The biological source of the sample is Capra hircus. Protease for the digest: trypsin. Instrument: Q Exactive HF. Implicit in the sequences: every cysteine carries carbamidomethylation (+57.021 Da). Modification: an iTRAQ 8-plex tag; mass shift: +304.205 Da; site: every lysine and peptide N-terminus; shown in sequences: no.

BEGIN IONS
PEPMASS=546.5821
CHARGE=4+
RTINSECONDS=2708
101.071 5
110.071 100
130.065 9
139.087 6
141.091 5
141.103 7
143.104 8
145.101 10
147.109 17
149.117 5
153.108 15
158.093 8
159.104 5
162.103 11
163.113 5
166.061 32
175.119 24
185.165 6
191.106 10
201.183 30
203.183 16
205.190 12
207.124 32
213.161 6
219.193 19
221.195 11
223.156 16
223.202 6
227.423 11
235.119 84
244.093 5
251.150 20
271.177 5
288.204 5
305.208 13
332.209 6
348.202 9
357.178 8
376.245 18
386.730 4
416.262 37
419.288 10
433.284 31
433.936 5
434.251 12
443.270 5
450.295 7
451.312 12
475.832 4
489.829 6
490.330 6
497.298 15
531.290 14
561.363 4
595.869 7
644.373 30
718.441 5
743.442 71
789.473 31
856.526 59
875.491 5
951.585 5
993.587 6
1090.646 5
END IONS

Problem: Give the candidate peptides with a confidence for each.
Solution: AGKLDPHLVLDQLR
Match confidence: 99%

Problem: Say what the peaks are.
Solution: 101.071 -> imm(Q), 110.071 -> imm(H), 158.093 -> y1-NH3, 175.119 -> y1, 185.165 -> internal LV-CO, 207.124 -> internal PH-CO, 213.161 -> internal LV, 223.156 -> internal HL-CO, 235.119 -> internal PH, 244.093 -> internal DQ, 251.150 -> internal HL, 271.177 -> y2-NH3, 288.204 -> y2, 348.202 -> internal PHL, 357.178 -> internal LDQ, 376.245 -> b1, 416.262 -> y3, 433.284 -> b3 2+, 443.270 -> b7 3+, 489.829 -> b4 2+, 490.330 -> internal GK, 497.298 -> y8 2+, 531.290 -> y4, 595.869 -> b6 2+, 644.373 -> y5, 718.441 -> internal GKLD, 743.442 -> y6, 856.526 -> y7, 993.587 -> y8, 1090.646 -> y9

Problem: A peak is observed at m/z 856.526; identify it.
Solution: That peak, m/z 856.526, is y7: the last 7 residues (LVLDQLR), charge 1+.

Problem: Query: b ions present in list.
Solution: b1, b3, b4, b6 and b7.

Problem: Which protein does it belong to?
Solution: Myosin-9 (A0A8C2N6Z5), residues 719 to 732; it is shared, with other genes numbering 10.